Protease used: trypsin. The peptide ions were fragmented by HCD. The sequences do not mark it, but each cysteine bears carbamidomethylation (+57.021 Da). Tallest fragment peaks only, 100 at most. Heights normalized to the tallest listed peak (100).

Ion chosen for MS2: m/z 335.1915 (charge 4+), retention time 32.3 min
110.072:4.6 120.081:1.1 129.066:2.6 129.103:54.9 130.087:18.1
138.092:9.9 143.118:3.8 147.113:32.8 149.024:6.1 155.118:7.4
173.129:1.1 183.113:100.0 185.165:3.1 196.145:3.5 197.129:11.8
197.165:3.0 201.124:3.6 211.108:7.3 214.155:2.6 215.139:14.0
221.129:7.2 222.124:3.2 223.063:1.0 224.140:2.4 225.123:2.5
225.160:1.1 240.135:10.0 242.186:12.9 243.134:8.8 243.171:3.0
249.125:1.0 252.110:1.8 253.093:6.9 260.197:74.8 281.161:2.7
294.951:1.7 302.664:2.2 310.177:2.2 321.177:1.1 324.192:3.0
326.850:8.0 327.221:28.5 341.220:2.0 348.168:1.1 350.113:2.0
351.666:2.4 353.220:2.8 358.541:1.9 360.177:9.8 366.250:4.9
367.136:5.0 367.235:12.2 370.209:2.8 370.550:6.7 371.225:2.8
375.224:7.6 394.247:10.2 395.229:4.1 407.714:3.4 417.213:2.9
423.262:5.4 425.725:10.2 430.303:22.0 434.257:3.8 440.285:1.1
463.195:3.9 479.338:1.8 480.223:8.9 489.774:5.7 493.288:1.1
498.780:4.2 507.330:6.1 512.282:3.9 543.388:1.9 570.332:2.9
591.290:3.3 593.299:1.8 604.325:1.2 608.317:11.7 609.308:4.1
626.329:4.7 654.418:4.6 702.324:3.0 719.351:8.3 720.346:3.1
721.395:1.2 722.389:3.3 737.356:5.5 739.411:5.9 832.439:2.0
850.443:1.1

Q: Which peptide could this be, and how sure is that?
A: EVLEKLNHDLK (confidence 99%)

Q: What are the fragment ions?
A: {"110.072": "H immonium", "129.103": "y1-18", "130.087": "y1-17", "147.113": "y1", "201.124": "a2", "211.108": "b2-18", "242.186": "y2-18", "243.171": "y2-17", "260.197": "y2", "324.192": "b3-18", "367.136": "internal NHD", "370.209": "y6^2", "370.550": "y9^3", "375.224": "y3", "434.257": "y7^2", "480.223": "internal LNHD", "489.774": "y8-18^2", "493.288": "internal KLNH", "498.780": "y8^2", "512.282": "y4", "608.317": "y5-18", "626.329": "y5", "721.395": "y6-18", "722.389": "y6-17", "739.411": "y6"}

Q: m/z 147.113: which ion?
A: m/z 147.113, ion y1, the last residue (K), charge 1+.